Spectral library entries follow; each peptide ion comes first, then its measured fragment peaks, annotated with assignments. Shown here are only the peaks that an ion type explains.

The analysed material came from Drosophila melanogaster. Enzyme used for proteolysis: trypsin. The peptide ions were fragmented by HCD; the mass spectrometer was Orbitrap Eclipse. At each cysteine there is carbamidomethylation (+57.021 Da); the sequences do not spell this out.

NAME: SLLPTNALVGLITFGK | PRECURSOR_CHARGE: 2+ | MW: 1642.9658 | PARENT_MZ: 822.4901
M/Z | Abundance | label
147.113 | 14 | y1
171.113 | 24 | int(GL)
173.128 | 71 | a2
199.108 | 17 | int(PT)
201.123 | 97 | b2
204.134 | 26 | y2
295.141 | 12 | int(PTN-H2O)
299.172 | 10 | int(NAL)
313.151 | 24 | int(PTN)
314.208 | 13 | b3
351.203 | 19 | y3
384.188 | 38 | int(PTNA)
452.251 | 47 | y4
497.272 | 29 | int(PTNAL)
565.335 | 18 | y5
596.341 | 20 | int(PTNALV)
657.378 | 9 | y13-NH3^2+
665.890 | 40 | y13^2+
678.419 | 10 | y6
713.419 | 18 | y14-H2O^2+
722.432 | 13 | y14^2+
735.440 | 87 | y7
834.508 | 69 | y8
947.591 | 50 | y9
1018.629 | 23 | y10
1132.671 | 42 | y11
1233.717 | 27 | y12
1330.771 | 100 | y13
END
Probability correct: 99%

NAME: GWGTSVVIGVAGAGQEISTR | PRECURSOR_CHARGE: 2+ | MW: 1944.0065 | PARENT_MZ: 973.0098
M/Z | Abundance | label
159.076 | 2 | int(GT)
159.091 | 8 | immonium W
175.119 | 3 | y1
187.107 | 2 | int(SV)
216.113 | 3 | a2
244.108 | 7 | b2
286.176 | 2 | int(SVV)
299.172 | 2 | int(VAGA)
301.130 | 2 | b3
363.199 | 6 | y3
384.166 | 2 | b4-H2O
402.177 | 3 | b4
471.198 | 3 | b5-H2O
476.282 | 6 | y4
489.209 | 2 | b5
560.282 | 4 | a6
570.267 | 7 | b6-H2O
588.278 | 4 | b6
605.325 | 3 | y5
659.351 | 2 | a7
669.335 | 7 | b7-H2O
687.345 | 4 | b7
733.382 | 2 | y6
782.419 | 3 | b8-H2O
790.404 | 11 | y7
800.428 | 2 | b8
839.439 | 2 | b9-H2O
861.441 | 6 | y8
918.462 | 34 | y9
938.507 | 2 | b10-H2O
989.499 | 48 | y10
1088.567 | 19 | y11
1127.579 | 2 | y12-H2O
1128.568 | 2 | y12-NH3
1145.589 | 100 | y12
1240.663 | 2 | y13-H2O
1241.653 | 2 | y13-NH3
1258.673 | 75 | y13
1357.741 | 51 | y14
1456.810 | 10 | y15
1543.841 | 11 | y16
1701.913 | 2 | y18
END
Probability correct: 99%

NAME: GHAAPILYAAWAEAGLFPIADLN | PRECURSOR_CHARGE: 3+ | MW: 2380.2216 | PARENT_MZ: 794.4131
M/Z | Abundance | label
159.092 | 87 | immonium W
229.118 | 79 | y2-NH3
242.150 | 13 | int(AGL)
246.145 | 12 | y2
282.182 | 25 | int(API)
300.156 | 63 | int(IAD)
337.162 | 16 | b4
397.208 | 60 | int(PIAD)
412.227 | 41 | b8^2+
415.182 | 36 | y4-NH3
447.746 | 25 | b9^2+
483.263 | 17 | b10^2+
510.294 | 18 | int(PIADL)
528.267 | 23 | y5-NH3
547.296 | 13 | b6
642.346 | 42 | y6
660.383 | 38 | b7
676.344 | 14 | b13^2+
823.446 | 30 | b8
894.485 | 22 | b9
965.518 | 100 | b10
1151.597 | 20 | b11
1222.640 | 13 | b12
END
Probability correct: 99%

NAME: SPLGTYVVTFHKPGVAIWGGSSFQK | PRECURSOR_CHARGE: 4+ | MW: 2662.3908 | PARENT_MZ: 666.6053
M/Z | Abundance | label
157.097 | 22 | a2
159.092 | 45 | immonium W
183.149 | 7 | int(PL-CO)
185.092 | 19 | b2
211.144 | 4 | int(PL)
254.150 | 5 | int(PGV)
257.161 | 5 | y2-H2O
258.145 | 8 | y2-NH3
266.162 | 5 | int(HK)
275.172 | 7 | y2
280.166 | 7 | b3-H2O
298.177 | 8 | b3
304.130 | 6 | int(GTY-H2O)
322.140 | 4 | int(GTY)
325.187 | 8 | int(PGVA)
355.198 | 6 | b4
421.208 | 6 | int(GTYV)
422.240 | 7 | y3
438.235 | 7 | b5-H2O
438.271 | 4 | int(PGVAI)
440.203 | 24 | y8-NH3^2+
448.717 | 6 | y8^2+
456.245 | 5 | b5
509.272 | 6 | y4
596.304 | 6 | y5
601.298 | 8 | b6-H2O
619.308 | 9 | b6
631.345 | 5 | int(PLGTYV)
653.325 | 23 | y6
690.379 | 4 | a7
700.366 | 7 | b7-H2O
710.346 | 100 | y7
718.376 | 13 | b7
817.444 | 6 | b8
819.444 | 4 | b16-NH3^2+
827.950 | 6 | b16^2+
884.489 | 5 | b17^2+
896.424 | 63 | y8
923.982 | 4 | y17^2+
973.517 | 4 | y18^2+
1009.508 | 7 | y9
1333.686 | 12 | y13
END
Probability correct: 99%

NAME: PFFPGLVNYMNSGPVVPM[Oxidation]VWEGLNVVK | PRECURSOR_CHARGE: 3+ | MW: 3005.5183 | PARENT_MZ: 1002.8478
M/Z | Abundance | label
169.133 | 28 | int(PV-CO)
197.128 | 14 | int(PV)
217.133 | 14 | a2
228.134 | 8 | int(LN)
242.113 | 6 | int(SGP)
245.095 | 25 | int(PM[Oxidation])
245.128 | 29 | b2
246.181 | 12 | y2
254.150 | 12 | int(GPV)
296.196 | 8 | int(PVV)
313.186 | 8 | int(NVV)
341.180 | 7 | int(SGPV)
344.163 | 18 | int(VPM[Oxidation])
367.234 | 14 | int(PGLV)
392.197 | 22 | b3
459.292 | 9 | y4
481.274 | 7 | int(PGLVN)
612.342 | 8 | y11-CH4SO^2+
612.841 | 9 | y11-CH4SO^2+ iso1
629.398 | 20 | y6
631.359 | 7 | a6
644.341 | 47 | y11^2+
659.284 | 12 | int(PM[Oxidation]VWE)
659.353 | 28 | b6
758.426 | 42 | b7
872.464 | 14 | b8
944.521 | 32 | y8
1035.531 | 12 | b9
1043.588 | 22 | y9
1166.564 | 12 | b10
1223.676 | 91 | y11-CH4SO
1280.612 | 10 | b11
1287.673 | 100 | y11
1322.738 | 6 | y12-CH4SO
1323.752 | 8 | y12-CH4SO iso1
1386.740 | 6 | y12
1407.644 | 13 | b13-NH3
1424.660 | 23 | b13
1620.771 | 9 | b15
END
Probability correct: 98%